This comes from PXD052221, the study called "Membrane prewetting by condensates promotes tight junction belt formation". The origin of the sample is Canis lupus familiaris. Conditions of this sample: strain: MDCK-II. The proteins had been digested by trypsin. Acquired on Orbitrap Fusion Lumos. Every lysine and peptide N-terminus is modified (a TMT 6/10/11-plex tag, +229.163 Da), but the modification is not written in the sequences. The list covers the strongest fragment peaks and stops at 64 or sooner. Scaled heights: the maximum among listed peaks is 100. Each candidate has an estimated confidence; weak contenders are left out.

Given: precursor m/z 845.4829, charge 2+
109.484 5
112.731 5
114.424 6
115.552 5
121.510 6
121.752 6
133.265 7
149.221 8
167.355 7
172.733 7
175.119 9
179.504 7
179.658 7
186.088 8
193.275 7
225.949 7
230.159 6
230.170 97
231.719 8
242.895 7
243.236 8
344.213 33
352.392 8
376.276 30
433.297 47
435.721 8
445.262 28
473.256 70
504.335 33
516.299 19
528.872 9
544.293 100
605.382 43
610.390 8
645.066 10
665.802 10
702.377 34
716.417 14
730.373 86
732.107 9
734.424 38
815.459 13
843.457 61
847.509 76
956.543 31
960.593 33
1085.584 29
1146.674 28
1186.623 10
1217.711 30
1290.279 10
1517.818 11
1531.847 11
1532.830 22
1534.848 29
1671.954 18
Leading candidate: NEAWILETAGK
Chance of being right: 0.99
Modified residues: only the fixed ones | Chemical formula: C71[13C]8H126N16[15N]2O22 | Theoretical neutral mass: 1688.9503 Da | Error: +0.6 ppm | Bonds covered: 10 of 10 | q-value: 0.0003 | Protein match: Secernin 3 (SCRN3, A0A8C0NQ40) | Observed mass: 1688.951 Da | Order not fixed by the main ion series: none
Matched peaks: b3 at 544.293 | cleaved tag at 230.170 | b4 at 730.373 | y6 at 847.509 | b2 at 473.256 | b5 at 843.457 | y2 at 433.297 | y4 at 605.382 | y5 at 734.424 | a4 at 702.377 | y3 at 504.335 | y7 at 960.593 | b1 at 344.213 | b6 at 956.543 | y1 at 376.276 | y9 at 1217.711 | b7 at 1085.584 | a2 at 445.262 | y8 at 1146.674 | a3 at 516.299 | y5-H2O at 716.417 | a5 at 815.459 | b8 at 1186.623